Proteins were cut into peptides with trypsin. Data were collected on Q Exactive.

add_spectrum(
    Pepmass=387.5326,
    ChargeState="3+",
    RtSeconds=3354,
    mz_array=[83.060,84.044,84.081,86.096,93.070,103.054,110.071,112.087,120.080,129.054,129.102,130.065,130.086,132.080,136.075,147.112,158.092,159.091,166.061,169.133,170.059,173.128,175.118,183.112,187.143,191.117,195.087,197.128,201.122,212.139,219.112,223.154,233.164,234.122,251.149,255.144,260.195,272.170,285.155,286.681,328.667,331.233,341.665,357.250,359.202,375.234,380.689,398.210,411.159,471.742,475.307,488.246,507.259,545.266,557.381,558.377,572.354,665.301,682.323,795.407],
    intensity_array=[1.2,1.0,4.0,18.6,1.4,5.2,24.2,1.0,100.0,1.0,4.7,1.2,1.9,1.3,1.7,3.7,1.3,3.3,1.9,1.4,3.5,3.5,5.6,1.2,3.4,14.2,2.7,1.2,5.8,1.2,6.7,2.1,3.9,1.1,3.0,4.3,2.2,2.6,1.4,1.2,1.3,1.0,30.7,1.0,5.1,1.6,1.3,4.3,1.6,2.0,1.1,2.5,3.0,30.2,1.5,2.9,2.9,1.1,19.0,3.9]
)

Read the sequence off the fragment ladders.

The uncharged mass of the precursor at m/z 387.5326 (3+) is 1159.576 Da.

Take water plus a proton (19.018) as the start and read the y series from the C-terminus:
y1 175.118: +156.100 = R
y2 272.170: +97.052 = P
y3 359.202: +87.032 = S
y4 488.246: +129.044 = E
y5 545.266: +57.020 = G
y6 682.323: +137.057 = H
y7 795.407: +113.084 = L/I
From the last y ion up to MH+: 365.18 = unidentified residues

That gives <365.18>LHGESPR; these steps do not settle the rest. Mass does not tell L from I, so L stands for either.

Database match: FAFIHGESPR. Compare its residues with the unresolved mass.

Gap 365.18 -> FAF (365.174)
The peptide's calculated mass is 1159.577 Da.

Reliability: 0.99
Annotated peaks: 175.118 y1, 272.170 y2, 359.202 y3, 488.246 y4, 545.266 y5, 682.323 y6, 341.665 y6++, 795.407 y7, 398.210 y7++, 471.742 y8++, 507.259 y9++, 219.112 b2, 158.092 y1-NH3, 255.144 y2-NH3, 665.301 y6-NH3, 191.117 a2, 195.087 HG internal, 223.154 IH-CO internal, 251.149 IH internal, 411.159 HGES internal, 84.044 E-H2O immonium, 86.096 L/I immonium, 110.071 H immonium, 112.087 R-NH3 immonium, 120.080 F immonium